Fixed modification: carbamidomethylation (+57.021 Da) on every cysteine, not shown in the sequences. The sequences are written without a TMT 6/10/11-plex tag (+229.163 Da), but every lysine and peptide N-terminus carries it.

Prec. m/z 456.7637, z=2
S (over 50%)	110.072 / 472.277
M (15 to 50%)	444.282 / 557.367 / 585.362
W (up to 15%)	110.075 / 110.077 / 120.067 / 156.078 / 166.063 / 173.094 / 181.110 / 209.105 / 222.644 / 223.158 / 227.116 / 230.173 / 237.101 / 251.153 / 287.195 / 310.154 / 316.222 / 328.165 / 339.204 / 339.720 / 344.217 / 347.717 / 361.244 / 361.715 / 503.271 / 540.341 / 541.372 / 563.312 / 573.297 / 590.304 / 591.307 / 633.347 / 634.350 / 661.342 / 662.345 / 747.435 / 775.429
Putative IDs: {"GGQIHAT": "high, 90%"}
Chemical formula: C36[13C]4H66N11[15N]O12
Calculated mass: 911.5028 Da
Mass error: +11.0 ppm
Share of listed intensity explained: 81%
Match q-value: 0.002
Organism: Desulfitobacterium hafniense
Observed mass: 911.513 Da
Stretches of unproven order: none
Ions assigned: 110.072 (Imm-H), 120.067 (y1), 173.094 (y2-H2O), 181.110 (internal HA-CO), 209.105 (internal HA), 223.158 (internal IH-CO), 230.173 (intact tag), 251.153 (internal IH), 287.195 (b1), 310.154 (y3-H2O), 316.222 (a2), 328.165 (y3), 344.217 (b2), 361.715 (b5 2+), 444.282 (a3), 472.277 (b3), 557.367 (a4), 585.362 (b4)

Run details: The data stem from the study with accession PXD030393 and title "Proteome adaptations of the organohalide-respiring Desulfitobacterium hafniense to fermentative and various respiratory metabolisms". Species: Desulfitobacterium hafniense DCB-2. Conditions of this sample: strain: DCB-2; material: cells; extract: OFF-Gel peptide fraction; fraction: 10. Cleaved with trypsin. Fragmentation was carried out by HCD, with Orbitrap Fusion Lumos as the instrument.